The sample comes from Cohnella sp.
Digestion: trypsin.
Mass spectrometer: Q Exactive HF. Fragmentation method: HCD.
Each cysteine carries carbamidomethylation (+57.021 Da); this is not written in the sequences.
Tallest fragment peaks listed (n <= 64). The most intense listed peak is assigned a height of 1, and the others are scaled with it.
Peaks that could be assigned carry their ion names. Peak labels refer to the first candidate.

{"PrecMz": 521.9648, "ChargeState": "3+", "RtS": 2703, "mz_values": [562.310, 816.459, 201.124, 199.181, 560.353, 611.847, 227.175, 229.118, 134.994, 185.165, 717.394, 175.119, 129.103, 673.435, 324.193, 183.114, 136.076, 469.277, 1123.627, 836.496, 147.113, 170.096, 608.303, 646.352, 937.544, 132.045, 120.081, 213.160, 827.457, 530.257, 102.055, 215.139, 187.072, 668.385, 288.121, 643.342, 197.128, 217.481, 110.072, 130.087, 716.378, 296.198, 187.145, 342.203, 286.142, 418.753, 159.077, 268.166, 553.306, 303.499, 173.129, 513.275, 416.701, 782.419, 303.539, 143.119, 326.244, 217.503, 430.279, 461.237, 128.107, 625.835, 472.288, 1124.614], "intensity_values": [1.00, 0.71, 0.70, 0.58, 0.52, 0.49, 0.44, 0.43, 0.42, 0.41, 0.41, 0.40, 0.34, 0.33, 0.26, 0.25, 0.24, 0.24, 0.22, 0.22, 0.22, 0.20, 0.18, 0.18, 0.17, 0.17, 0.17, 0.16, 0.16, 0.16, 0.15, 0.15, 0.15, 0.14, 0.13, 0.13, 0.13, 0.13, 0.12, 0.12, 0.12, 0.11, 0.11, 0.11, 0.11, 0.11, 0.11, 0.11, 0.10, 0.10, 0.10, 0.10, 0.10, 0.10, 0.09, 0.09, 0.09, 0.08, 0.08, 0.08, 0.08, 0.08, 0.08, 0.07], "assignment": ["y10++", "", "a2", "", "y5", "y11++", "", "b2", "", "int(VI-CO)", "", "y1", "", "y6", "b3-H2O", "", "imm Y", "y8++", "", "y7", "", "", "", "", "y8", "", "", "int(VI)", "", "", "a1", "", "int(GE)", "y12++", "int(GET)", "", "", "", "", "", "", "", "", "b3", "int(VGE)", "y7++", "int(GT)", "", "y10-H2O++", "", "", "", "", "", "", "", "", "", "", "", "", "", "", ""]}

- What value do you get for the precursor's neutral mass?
  Neutral mass = 3 × (m/z − 1.00728) = 1562.873 Da.

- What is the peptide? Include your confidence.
  EVIVGETYLGTVKR
Probability: 0.99

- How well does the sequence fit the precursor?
  Against the calculated m/z of 521.9629, the error is +3.7 ppm.

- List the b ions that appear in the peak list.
  b2 and b3.

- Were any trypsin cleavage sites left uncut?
  1, namely after K13.